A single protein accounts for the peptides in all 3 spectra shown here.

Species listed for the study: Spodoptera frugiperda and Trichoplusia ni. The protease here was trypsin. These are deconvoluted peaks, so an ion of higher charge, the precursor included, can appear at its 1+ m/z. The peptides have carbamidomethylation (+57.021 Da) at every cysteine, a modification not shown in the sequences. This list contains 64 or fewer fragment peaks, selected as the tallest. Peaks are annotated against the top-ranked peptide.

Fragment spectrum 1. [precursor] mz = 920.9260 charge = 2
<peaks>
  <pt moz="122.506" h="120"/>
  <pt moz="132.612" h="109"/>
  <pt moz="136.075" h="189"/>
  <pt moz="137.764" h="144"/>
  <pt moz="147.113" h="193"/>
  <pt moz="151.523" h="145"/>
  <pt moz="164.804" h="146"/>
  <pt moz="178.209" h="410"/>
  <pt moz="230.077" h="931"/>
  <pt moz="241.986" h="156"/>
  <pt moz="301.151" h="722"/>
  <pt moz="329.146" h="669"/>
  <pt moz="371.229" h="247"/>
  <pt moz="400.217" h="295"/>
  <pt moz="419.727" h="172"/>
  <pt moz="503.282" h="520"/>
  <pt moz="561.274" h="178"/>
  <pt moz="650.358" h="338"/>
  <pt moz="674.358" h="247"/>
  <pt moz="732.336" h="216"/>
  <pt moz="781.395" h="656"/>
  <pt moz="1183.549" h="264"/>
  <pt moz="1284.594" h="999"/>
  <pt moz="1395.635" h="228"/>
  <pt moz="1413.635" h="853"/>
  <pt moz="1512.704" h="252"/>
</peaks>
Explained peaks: {"y1": 147.113, "y4": 503.282, "y5": 650.358, "y6": 781.395, "y9": 1183.549, "y10": 1284.594, "y11": 1413.635, "y12": 1512.704, "b3": 230.077, "b4": 329.146, "y3-NH3": 371.229, "y11-H2O": 1395.635, "a4": 301.151}
Possible sequences:
1. GGDVVETECIMFDQLK | 99%

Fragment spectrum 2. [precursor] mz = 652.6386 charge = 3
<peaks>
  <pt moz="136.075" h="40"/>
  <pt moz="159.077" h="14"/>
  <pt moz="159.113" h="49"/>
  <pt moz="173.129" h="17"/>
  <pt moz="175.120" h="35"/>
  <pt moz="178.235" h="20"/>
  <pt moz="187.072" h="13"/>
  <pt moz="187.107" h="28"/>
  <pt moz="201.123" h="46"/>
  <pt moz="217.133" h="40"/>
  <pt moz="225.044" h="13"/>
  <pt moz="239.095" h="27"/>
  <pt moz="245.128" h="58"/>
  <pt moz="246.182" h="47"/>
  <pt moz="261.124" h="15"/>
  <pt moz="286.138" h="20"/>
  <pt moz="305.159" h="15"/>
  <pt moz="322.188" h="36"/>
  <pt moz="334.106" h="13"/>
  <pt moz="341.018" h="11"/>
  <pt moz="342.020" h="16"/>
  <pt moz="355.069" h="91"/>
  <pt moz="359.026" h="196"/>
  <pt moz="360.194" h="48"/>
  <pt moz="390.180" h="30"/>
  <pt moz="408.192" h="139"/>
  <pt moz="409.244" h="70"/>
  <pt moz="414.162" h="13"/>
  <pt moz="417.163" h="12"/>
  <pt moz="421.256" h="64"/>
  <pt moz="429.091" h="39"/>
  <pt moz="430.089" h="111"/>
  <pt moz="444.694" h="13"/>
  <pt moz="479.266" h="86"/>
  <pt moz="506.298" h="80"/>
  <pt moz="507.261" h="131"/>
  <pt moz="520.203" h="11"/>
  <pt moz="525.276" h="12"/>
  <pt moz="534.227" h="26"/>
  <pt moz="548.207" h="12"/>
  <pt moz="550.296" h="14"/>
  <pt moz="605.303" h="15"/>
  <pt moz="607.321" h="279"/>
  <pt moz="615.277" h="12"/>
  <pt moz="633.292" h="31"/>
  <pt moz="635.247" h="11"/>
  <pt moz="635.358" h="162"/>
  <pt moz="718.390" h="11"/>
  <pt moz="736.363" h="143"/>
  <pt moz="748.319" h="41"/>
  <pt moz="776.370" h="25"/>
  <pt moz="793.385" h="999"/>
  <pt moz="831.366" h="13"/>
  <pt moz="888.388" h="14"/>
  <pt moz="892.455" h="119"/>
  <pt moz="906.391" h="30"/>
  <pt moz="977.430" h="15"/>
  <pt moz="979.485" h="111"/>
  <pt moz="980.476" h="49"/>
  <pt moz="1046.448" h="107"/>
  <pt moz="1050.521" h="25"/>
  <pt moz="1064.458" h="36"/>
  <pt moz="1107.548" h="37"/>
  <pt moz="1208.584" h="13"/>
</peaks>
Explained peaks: {"y1": 175.120, "y2": 322.188, "y3": 421.256, "y4": 550.296, "y5": 607.321, "y6": 736.363, "y7": 793.385, "y8": 892.455, "y9": 979.485, "y10": 1050.521, "y11": 1107.548, "y12": 1208.584, "b2": 201.123, "b5": 534.227, "b6": 633.292, "b7": 748.319, "b9": 906.391, "b10": 977.430, "b11": 1064.458, "y2-NH3": 305.159, "b6-H2O": 615.277, "b8-H2O": 831.366, "b9-H2O": 888.388, "b11-H2O": 1046.448, "a2": 173.129, "internal TG": 159.077, "internal SV-CO": 159.113, "internal GE": 187.072, "internal SV": 187.107, "internal VGE": 286.138, "internal MSD": 334.106, "internal SDVD": 417.163}
Possible sequences:
1. LSMSDVDTGASVGEGEVFR | 99%

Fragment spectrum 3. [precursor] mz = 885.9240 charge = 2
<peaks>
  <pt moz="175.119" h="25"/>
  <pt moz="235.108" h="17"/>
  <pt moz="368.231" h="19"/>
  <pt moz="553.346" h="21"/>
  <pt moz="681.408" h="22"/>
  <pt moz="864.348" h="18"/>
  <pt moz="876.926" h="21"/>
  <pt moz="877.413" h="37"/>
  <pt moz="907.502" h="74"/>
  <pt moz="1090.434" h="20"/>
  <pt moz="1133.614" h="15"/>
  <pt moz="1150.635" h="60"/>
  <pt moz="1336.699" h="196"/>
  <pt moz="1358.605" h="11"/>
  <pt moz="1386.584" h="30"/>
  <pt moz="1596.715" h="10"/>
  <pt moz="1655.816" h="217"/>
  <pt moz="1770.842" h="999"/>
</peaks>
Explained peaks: {"y1": 175.119, "y5": 553.346, "y6": 681.408, "y8": 907.502, "y10": 1150.635, "y12": 1336.699, "y15": 1655.816, "b8": 864.348, "b13": 1386.584, "y3-NH3": 368.231, "y10-NH3": 1133.614, "a2": 235.108, "a13": 1358.605, "prec-H2O²⁺": 876.926, "prec-NH3²⁺": 877.413, "prec": 1770.842}
Possible sequences:
1. DFGDGESRPEQPAPLR | 99%

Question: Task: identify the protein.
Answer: Uncharacterized protein LOC113509034 isoform X3 (LOC113509034, A0A7E5X655, Trichoplusia ni).

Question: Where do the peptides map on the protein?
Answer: DFGDGESRPEQPAPLR (356-371), LSMSDVDTGASVGEGEVFR (676-694), GGDVVETECIMFDQLK (905-920).

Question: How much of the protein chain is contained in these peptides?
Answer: 5% coverage, from 51 of 1104 residues.